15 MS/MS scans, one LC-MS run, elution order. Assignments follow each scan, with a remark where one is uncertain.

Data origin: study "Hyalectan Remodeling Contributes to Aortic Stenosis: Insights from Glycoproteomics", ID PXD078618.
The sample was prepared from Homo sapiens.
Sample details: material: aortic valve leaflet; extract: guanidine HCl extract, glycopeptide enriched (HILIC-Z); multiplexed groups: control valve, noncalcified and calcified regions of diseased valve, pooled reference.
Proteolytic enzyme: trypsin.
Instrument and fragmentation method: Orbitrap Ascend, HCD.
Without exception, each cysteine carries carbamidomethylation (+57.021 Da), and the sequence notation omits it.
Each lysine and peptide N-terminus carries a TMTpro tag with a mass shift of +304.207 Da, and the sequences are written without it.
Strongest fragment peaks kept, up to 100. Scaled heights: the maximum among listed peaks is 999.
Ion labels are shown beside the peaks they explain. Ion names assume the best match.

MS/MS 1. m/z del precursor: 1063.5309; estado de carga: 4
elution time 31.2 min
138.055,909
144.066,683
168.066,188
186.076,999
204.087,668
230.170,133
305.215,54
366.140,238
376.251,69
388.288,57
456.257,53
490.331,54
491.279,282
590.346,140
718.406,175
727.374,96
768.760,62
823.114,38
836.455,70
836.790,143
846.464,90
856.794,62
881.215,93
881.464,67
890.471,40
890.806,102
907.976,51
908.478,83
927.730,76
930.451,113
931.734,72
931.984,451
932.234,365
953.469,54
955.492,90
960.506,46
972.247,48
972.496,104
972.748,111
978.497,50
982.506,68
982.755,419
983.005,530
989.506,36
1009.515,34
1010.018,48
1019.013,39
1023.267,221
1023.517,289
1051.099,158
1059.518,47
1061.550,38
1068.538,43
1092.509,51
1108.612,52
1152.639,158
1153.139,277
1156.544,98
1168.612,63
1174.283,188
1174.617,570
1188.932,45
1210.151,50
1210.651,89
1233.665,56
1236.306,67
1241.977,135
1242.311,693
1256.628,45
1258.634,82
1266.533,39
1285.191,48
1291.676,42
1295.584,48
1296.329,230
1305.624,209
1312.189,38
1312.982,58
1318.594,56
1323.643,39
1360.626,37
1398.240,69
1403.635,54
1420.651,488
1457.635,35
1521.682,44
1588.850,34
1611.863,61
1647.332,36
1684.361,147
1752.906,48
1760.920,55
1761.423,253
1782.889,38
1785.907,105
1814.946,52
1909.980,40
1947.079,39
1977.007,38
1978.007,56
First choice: no peptide assigned

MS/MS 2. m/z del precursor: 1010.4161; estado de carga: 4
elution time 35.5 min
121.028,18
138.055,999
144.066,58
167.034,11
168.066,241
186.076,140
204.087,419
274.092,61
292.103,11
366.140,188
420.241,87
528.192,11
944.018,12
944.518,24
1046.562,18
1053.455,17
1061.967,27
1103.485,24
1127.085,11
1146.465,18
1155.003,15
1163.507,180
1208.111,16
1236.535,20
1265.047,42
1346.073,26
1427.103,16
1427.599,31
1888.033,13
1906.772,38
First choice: unidentified

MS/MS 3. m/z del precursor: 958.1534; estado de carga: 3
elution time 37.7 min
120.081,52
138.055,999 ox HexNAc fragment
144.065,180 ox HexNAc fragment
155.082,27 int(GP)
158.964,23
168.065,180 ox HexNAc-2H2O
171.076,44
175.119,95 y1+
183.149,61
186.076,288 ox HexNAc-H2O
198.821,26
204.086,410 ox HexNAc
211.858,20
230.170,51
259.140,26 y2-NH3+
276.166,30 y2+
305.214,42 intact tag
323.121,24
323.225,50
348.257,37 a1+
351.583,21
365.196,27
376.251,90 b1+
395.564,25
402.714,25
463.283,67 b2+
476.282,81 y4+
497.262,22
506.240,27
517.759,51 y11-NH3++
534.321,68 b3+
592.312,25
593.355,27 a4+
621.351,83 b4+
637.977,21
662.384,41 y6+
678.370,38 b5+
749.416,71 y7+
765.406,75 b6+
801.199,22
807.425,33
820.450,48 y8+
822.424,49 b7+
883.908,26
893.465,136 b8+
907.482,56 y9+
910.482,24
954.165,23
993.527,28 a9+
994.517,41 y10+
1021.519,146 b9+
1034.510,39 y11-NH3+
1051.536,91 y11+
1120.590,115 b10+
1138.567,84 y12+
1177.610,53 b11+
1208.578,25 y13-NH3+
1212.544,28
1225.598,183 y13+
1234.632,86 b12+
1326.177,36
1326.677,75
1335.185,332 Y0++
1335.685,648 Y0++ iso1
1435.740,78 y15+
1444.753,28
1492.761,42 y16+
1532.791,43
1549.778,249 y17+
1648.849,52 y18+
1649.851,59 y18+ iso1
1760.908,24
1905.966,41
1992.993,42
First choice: ASASGSGAQVGGPISSGSSASSVTVTR, carrying O-linked sugar of composition HexNAc1 (+203.079 Da) at an undetermined site
Probability correct: 0.90
Lower-ranked matches: none

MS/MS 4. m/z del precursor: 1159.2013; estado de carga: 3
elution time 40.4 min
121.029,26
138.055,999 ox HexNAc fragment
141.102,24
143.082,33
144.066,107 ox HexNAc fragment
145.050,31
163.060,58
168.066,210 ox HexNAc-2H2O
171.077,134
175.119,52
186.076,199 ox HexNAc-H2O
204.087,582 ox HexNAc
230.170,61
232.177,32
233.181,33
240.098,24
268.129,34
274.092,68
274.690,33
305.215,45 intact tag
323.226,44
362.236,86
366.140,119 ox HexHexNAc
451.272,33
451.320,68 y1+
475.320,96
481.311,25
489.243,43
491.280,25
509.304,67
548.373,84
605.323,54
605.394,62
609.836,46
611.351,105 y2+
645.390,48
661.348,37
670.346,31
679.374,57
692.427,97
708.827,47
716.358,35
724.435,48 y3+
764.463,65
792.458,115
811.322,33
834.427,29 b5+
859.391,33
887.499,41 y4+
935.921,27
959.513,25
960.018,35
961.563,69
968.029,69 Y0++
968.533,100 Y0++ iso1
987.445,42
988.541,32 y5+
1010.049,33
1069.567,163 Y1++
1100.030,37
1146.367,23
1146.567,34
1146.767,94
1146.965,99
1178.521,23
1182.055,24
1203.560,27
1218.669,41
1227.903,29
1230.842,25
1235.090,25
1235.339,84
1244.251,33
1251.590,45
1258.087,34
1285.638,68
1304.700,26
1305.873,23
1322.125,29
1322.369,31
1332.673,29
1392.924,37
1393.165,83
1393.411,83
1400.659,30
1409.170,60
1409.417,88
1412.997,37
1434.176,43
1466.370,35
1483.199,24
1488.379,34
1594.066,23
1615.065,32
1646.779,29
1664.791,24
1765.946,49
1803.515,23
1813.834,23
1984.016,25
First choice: EASQN(HexNAc2Hex7)ITYICK
Probability correct: 0.90
Lower-ranked matches: none
Elemental formula: C130[13C]14H237N19[15N]4O71S

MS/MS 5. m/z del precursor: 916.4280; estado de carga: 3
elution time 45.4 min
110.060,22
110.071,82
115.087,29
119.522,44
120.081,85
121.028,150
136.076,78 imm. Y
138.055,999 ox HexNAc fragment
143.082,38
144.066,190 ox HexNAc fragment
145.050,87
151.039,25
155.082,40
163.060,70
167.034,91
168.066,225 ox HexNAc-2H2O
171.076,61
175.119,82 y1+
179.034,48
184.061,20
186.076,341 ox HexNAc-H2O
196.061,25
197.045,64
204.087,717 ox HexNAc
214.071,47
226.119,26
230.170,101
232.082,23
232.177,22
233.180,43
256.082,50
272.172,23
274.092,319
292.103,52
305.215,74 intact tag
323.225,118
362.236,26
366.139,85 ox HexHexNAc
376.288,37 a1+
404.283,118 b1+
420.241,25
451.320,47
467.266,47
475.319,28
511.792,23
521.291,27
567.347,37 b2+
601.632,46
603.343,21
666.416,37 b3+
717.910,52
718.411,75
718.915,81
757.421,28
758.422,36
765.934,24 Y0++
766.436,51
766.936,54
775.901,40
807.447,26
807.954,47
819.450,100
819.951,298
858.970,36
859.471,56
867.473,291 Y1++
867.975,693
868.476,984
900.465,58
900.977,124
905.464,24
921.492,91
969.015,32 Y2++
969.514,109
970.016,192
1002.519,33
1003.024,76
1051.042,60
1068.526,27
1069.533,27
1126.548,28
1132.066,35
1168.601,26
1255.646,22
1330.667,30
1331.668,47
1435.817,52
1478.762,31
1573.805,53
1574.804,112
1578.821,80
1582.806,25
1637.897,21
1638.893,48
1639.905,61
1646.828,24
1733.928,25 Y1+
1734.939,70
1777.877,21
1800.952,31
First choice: VYVYALNQTR with an N-glycan of about 1216 Da, composition not settled
Probability correct: 0.90
Lower-ranked matches: none

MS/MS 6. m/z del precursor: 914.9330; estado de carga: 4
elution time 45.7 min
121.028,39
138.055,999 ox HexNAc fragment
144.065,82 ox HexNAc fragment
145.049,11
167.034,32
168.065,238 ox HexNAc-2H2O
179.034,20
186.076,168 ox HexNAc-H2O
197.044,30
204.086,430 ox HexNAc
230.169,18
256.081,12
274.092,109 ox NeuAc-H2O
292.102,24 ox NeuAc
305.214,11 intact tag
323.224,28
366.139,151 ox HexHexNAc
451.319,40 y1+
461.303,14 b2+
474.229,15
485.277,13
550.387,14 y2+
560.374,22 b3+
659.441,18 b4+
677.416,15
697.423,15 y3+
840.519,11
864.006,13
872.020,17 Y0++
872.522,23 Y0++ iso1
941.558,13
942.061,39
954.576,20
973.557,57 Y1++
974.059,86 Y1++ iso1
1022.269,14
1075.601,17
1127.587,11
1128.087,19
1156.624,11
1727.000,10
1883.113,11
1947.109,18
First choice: GVVVN(HexNAc4Hex5NeuAc1)SSVM(ox)VK
Probability correct: 0.90
Lower-ranked matches: none
Elemental formula: C137[13C]14H256N20[15N]4O75S

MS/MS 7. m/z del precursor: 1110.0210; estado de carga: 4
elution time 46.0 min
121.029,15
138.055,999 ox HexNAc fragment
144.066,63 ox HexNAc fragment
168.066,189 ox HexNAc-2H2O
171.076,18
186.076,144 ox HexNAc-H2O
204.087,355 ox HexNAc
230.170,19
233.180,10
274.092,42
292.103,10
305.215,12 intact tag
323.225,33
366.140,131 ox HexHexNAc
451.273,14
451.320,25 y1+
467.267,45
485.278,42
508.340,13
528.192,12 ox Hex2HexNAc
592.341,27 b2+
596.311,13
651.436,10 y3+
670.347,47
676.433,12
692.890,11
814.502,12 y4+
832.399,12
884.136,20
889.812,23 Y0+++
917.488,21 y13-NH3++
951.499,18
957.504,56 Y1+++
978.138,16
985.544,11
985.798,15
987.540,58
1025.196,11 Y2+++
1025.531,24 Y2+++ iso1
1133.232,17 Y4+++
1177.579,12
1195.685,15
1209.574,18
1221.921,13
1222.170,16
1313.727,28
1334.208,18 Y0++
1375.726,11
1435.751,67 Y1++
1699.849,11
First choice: WTPGAHGETFLHTNYSLK plus an N-glycan near 1769 Da; its composition is open, taking the precursor as the M+1 isotope peak
Probability correct: 0.90
Lower-ranked matches: none

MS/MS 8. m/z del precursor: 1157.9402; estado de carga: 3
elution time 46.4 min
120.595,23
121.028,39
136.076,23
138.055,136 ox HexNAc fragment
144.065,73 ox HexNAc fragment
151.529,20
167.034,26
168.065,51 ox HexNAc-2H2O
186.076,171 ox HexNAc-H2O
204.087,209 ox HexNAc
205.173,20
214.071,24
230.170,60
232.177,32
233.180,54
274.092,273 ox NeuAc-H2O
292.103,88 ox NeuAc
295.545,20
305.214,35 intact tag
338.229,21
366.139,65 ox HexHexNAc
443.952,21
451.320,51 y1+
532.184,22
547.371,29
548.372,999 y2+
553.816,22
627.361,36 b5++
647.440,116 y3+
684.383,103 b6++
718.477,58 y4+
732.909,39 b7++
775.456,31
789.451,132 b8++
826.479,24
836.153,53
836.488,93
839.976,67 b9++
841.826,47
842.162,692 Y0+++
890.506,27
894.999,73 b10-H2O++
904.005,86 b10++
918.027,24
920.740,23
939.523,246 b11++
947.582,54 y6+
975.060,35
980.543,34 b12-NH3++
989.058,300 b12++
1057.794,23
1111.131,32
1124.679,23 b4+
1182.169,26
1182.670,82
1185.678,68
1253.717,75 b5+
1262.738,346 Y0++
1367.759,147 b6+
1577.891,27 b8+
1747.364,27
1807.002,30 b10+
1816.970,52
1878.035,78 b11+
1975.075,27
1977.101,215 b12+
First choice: CVQKENPLT(O-HexNAc1Hex1NeuAc2)QAVPK
Probability correct: 0.90
Lower-ranked matches: none
Elemental formula: C129[13C]21H250N26[15N]6O57S

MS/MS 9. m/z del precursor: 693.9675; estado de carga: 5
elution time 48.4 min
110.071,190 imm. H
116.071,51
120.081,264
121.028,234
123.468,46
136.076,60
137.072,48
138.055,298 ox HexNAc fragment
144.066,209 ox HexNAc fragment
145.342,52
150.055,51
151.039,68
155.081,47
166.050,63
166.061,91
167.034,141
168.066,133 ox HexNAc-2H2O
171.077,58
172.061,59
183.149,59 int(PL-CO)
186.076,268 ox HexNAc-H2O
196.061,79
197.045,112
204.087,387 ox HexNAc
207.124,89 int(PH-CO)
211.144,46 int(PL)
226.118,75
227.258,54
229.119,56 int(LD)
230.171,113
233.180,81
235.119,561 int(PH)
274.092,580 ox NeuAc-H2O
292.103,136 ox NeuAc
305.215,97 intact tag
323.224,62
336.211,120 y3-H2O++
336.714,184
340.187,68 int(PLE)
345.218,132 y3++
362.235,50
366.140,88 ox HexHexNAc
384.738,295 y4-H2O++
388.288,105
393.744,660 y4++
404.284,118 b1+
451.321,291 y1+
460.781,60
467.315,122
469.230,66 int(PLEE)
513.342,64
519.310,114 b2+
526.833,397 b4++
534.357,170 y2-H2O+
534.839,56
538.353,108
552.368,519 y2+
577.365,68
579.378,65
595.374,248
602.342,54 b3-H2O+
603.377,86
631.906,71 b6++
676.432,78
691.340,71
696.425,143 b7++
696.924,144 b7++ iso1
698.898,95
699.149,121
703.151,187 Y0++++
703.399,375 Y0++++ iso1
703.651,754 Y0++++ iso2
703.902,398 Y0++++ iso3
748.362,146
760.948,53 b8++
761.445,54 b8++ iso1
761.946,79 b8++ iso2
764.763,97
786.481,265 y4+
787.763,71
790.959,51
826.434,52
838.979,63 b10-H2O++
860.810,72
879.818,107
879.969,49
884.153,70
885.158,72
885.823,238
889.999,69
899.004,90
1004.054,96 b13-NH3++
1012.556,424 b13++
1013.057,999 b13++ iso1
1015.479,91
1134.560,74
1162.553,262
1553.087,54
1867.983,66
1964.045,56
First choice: VDTKPLEESSTLDPHTK, carrying O-linked sugar of composition HexNAc1Hex1NeuAc1 (+656.228 Da) at an undetermined site
Probability correct: 0.90
Lower-ranked matches: none

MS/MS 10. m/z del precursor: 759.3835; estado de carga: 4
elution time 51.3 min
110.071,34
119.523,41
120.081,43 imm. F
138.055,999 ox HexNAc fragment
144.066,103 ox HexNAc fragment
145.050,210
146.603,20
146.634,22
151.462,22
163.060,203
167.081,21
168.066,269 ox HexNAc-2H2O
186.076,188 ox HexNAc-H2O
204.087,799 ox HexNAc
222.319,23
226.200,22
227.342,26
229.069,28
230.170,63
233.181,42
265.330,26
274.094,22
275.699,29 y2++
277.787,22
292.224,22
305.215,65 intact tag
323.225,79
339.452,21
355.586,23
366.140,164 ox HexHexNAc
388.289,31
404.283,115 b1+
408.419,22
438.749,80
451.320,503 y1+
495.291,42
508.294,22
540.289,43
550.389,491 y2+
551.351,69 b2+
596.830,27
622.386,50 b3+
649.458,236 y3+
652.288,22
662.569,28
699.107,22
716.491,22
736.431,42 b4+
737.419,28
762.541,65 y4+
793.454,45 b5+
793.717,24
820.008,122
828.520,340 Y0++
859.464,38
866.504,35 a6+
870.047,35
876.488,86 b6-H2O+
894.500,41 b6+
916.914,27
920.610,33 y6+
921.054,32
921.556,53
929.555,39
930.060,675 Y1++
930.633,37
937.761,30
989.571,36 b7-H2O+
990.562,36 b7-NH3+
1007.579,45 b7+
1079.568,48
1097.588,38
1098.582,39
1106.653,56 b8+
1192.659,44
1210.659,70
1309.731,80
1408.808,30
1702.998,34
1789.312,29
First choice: VFAN(HexNAc2Hex6)GTLVVK
Probability correct: 0.90
Lower-ranked matches: none
Elemental formula: C117[13C]14H218N16[15N]4O59

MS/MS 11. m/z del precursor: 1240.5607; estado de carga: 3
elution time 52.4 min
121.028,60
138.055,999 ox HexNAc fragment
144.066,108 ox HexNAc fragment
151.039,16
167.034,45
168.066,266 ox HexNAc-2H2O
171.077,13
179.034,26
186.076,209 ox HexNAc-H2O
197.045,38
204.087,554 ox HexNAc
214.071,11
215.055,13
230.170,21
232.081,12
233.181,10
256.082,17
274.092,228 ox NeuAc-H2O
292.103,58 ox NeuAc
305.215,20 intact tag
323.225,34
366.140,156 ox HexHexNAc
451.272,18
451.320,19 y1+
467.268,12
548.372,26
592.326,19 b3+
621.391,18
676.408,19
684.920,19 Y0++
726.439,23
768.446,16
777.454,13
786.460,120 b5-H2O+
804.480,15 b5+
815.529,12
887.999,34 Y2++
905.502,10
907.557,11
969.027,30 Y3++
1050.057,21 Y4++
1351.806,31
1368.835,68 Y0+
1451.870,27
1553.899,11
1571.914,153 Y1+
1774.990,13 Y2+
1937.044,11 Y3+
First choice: ATDVLNK carrying about 2351 Da of N-glycan of unsettled composition
Probability correct: 0.90
Lower-ranked matches: none

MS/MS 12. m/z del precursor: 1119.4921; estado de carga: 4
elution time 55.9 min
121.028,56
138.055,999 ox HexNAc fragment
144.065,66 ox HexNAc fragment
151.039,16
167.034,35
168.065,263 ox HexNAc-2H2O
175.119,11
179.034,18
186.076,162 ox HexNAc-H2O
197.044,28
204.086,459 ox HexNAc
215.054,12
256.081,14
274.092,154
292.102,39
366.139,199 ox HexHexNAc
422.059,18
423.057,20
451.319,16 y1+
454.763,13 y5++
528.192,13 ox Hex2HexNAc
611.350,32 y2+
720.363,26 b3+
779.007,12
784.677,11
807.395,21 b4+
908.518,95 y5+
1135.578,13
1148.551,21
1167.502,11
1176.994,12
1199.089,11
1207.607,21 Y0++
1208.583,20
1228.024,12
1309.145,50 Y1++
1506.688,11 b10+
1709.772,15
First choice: WNDSPCNQSLPSICK with an N-glycan of about 2061 Da, composition not settled
Probability correct: 0.90
Lower-ranked matches: none

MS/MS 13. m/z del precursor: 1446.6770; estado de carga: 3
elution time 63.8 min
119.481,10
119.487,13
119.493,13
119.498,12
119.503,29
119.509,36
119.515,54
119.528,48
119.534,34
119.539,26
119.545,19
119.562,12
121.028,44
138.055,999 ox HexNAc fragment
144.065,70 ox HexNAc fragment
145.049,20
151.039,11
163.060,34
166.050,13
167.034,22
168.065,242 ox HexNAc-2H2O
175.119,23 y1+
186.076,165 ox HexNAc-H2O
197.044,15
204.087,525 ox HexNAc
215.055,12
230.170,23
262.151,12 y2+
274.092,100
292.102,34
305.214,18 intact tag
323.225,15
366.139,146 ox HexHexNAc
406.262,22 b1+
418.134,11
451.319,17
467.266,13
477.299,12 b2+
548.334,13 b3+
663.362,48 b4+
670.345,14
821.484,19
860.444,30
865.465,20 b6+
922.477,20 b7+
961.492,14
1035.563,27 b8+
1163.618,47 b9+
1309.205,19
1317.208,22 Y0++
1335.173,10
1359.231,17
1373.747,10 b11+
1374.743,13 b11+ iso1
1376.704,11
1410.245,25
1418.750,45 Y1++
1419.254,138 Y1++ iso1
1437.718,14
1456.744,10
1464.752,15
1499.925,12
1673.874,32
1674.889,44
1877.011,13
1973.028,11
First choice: TAADTTGLQPILNQFTPANISR with an N-glycan of about 1705 Da, composition not settled
Probability correct: 0.90
Lower-ranked matches: none

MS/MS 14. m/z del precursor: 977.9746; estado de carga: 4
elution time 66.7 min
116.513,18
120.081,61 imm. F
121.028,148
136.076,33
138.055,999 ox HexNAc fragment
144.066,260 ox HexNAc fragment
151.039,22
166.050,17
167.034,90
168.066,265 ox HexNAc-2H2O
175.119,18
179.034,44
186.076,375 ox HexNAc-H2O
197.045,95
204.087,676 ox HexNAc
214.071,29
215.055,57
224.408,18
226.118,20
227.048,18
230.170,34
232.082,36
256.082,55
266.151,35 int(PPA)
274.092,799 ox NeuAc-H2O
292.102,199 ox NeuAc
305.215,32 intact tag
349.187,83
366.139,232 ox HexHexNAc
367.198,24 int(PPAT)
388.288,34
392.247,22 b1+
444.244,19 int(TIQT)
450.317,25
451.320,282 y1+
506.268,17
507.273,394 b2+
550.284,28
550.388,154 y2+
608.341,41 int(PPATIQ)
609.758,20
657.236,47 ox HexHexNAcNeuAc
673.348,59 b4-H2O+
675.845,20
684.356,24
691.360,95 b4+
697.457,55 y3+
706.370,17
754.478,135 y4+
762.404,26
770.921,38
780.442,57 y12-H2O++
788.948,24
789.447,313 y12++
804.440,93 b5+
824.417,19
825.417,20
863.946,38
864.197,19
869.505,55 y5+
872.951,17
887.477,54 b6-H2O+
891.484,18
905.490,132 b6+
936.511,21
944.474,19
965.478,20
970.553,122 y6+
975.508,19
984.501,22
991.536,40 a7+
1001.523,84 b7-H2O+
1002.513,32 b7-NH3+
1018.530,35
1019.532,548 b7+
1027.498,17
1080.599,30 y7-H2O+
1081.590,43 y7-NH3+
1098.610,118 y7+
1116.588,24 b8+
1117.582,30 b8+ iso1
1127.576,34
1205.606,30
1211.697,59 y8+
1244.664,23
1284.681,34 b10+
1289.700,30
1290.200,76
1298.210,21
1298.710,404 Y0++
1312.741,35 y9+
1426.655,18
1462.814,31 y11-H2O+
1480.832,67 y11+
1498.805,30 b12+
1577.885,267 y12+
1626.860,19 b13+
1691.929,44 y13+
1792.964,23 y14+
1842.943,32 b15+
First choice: SDPSLTNPPATIQTDGFVK + O-linked sugar of composition HexNAc2Hex2NeuAc2 (+1312.455 Da) (site open)
Probability correct: 0.90
Lower-ranked matches: none

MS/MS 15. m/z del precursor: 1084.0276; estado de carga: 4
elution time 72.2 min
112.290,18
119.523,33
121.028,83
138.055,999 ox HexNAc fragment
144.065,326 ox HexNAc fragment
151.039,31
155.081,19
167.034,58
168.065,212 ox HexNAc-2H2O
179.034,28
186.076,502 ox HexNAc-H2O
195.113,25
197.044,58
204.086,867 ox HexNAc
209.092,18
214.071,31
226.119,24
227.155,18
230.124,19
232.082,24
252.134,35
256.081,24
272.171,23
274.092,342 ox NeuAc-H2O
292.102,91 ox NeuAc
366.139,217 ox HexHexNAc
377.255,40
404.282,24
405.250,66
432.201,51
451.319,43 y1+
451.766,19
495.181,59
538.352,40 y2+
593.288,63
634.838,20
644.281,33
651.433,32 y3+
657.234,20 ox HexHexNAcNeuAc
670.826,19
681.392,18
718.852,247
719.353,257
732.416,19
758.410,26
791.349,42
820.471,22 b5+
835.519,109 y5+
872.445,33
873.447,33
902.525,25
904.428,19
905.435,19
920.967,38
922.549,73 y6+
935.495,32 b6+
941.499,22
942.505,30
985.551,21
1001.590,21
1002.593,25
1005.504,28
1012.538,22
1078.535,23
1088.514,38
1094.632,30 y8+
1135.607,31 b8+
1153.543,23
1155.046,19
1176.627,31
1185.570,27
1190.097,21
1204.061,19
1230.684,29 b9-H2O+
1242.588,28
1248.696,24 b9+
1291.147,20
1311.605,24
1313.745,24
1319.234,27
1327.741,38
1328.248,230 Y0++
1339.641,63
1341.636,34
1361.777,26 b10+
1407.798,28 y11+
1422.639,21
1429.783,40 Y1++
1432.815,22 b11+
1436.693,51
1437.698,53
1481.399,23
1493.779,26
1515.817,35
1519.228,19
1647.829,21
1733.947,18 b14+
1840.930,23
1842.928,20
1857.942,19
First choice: EATTIDLSILAETASPSLSK with O-linked sugar of composition HexNAc3Hex3NeuAc2 (+1677.587 Da); the site is not settled
Probability correct: 0.90
Lower-ranked matches: none